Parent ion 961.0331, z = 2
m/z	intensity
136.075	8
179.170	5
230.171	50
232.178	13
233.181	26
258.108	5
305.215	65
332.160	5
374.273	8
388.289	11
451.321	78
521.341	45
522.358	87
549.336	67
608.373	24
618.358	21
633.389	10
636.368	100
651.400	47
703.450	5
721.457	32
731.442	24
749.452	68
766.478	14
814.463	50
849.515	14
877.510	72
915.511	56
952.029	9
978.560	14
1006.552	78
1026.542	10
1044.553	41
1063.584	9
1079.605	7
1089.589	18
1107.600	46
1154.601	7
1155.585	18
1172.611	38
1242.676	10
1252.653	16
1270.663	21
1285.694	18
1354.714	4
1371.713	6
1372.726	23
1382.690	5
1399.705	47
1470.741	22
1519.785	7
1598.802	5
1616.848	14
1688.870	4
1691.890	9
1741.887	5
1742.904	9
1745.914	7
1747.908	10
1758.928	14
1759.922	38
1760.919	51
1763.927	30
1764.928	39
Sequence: (+304.21)-PFSLQETYEAK(+304.21)
Confidence in the match: secure, 99%
Chemical formula: C76[13C]14H139N15[15N]4O26
Precursor mass error: +1.4 ppm
Matched intensity: 78%
Cleavages seen: 10 of 10
Stretches of unproven order: none
Fragment assignments: Imm-Y at 136.075, int(QE) at 258.108, cleaved tag at 305.215, a(1)+ at 374.273, y(1)+ at 451.321, a(2)+ at 521.341, y(2)+ at 522.358, b(2)+ at 549.336, a(3)+ at 608.373, b(3)-H2O+ at 618.358, y(3)-H2O+ at 633.389, b(3)+ at 636.368, y(3)+ at 651.400, a(4)+ at 721.457, b(4)-H2O+ at 731.442, b(4)+ at 749.452, y(4)+ at 814.463, a(5)+ at 849.515, b(5)+ at 877.510, y(5)+ at 915.511, p-H2O++ at 952.029, a(6)+ at 978.560, b(6)+ at 1006.552, y(6)-H2O+ at 1026.542, y(6)+ at 1044.553, a(7)+ at 1079.605, b(7)-H2O+ at 1089.589, b(7)+ at 1107.600, y(7)-H2O+ at 1154.601, y(7)-NH3+ at 1155.585, y(7)+ at 1172.611, a(8)+ at 1242.676, b(8)-H2O+ at 1252.653, b(8)+ at 1270.663, y(8)+ at 1285.694, y(9)-H2O+ at 1354.714, a(9)+ at 1371.713, y(9)+ at 1372.726, b(9)-NH3+ at 1382.690, b(9)+ at 1399.705, b(10)+ at 1470.741, y(10)+ at 1519.785

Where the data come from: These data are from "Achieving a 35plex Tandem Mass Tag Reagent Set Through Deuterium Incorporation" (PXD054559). Sample organism: Homo sapiens. Sample details: material: cells. Digestion enzyme: trypsin. The peptide ions were fragmented by HCD.